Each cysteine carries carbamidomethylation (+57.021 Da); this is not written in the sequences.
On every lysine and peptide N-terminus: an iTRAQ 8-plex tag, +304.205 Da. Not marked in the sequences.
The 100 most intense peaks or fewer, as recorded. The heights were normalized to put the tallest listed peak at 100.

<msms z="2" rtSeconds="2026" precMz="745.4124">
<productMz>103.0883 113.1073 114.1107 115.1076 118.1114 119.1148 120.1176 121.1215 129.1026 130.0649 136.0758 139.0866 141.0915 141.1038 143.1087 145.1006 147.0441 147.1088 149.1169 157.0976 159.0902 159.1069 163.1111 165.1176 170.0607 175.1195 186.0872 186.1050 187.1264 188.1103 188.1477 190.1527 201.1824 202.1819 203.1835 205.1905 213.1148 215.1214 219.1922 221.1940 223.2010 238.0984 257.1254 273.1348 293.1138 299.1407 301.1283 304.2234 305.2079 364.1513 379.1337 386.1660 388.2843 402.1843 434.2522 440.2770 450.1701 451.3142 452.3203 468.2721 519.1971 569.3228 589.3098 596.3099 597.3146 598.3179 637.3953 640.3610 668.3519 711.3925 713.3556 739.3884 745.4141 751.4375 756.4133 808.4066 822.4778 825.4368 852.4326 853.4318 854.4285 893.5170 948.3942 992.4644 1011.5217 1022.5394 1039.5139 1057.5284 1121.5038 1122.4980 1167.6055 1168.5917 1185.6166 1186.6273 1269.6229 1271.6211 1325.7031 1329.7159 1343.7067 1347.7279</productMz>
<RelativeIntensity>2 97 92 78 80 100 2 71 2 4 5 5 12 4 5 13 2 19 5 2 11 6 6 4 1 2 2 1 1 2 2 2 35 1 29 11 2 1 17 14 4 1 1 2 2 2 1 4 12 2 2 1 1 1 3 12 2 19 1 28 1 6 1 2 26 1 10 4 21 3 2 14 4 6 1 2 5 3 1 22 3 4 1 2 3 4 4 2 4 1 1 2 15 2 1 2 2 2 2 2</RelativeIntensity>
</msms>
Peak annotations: y_1 = 451.3142, y_2 = 637.3953, y_3 = 751.4375, y_4 = 822.4778, y_5 = 893.5170, y_6 = 1022.5394, b_1 = 468.2721, b_2 = 597.3146, b_3 = 668.3519, b_4 = 739.3884, b_5 = 853.4318, b_6 = 1039.5139, a_1 = 440.2770, a_2 = 569.3228, a_3 = 640.3610, a_4 = 711.3925, a_5 = 825.4368, a_6 = 1011.5217, precursor²⁺ = 745.4141, int. AAN = 257.1254, int. EAAN = 386.1660, imm(Y) = 136.0758, imm(W) = 159.0902, reporter ion = 113.1073, reporter ion = 114.1107, reporter ion = 115.1076, reporter ion = 118.1114, reporter ion = 119.1148, reporter ion = 120.1176, reporter ion = 121.1215, y_1 isotope = 452.3203, b_2 isotope = 598.3179, b_5 isotope = 854.4285
Hits:
#1 YEAANWK - confident
Modified residues: only the fixed ones | Elemental formula: C55[13C]14H104N16[15N]2O18 | Calculated mass: 1488.8186 Da | Mass error: -5.6 ppm | Explained intensity: 71% | Backbone bonds with an ion: 6 of 6 | Residues whose order the peaks leave open: none

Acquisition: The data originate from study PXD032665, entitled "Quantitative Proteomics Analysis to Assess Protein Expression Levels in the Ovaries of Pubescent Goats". The sample originates from Capra hircus. The sample: strain: Anhui white goat; material: ovary; itraq mix: prepubertal and pubertal ovaries. The digesting enzyme was trypsin. These spectra were measured on Q Exactive HF.